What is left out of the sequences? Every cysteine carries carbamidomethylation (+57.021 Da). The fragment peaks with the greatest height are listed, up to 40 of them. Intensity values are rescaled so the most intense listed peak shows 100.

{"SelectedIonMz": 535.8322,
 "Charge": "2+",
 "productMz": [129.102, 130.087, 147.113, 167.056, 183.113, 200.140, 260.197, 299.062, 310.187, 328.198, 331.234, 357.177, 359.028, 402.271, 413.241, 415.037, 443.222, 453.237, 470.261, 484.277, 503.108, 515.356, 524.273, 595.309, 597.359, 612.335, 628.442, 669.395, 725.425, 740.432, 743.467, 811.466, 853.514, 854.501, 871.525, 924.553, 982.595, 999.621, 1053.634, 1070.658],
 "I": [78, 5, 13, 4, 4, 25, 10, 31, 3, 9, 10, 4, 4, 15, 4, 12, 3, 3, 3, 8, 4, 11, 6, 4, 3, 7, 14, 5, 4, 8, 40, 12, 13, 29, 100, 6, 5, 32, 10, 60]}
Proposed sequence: AKQDLLAALK (high, 99%)
Mods: none
Formula: C48H87N13O14
Mass error: +0.3 ppm
Fragment assignments:
| m/z | ion |
|---|---|
| 147.113 | y1 |
| 260.197 | y2 |
| 331.234 | y3 |
| 402.271 | y4 |
| 515.356 | y5 |
| 628.442 | y6 |
| 743.467 | y7 |
| 871.525 | y8 |
| 999.621 | y9 |
| 200.140 | b2 |
| 328.198 | b3 |
| 443.222 | b4 |
| 669.395 | b6 |
| 740.432 | b7 |
| 811.466 | b8 |
| 924.553 | b9 |
| 129.102 | y1-H2O |
| 130.087 | y1-NH3 |
| 853.514 | y8-H2O |
| 854.501 | y8-NH3 |
| 982.595 | y9-NH3 |
| 183.113 | b2-NH3 |
| 310.187 | b3-H2O |
| 1070.658 | parent |
| 357.177 | QDL internal |
| 413.241 | DLLA internal |
| 470.261 | QDLL internal |

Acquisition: The study's record names Spodoptera frugiperda and Trichoplusia ni. The sample: strain: High Five; material: cells; extract: tryptic peptides, high pH reversed-phase prefractionated; method: MaxQuant Andromeda peak list, HCD FTMS. The protease used was trypsin. The peak lists were processed by MaxQuant, which moves fragments of known charge to their 1+ m/z.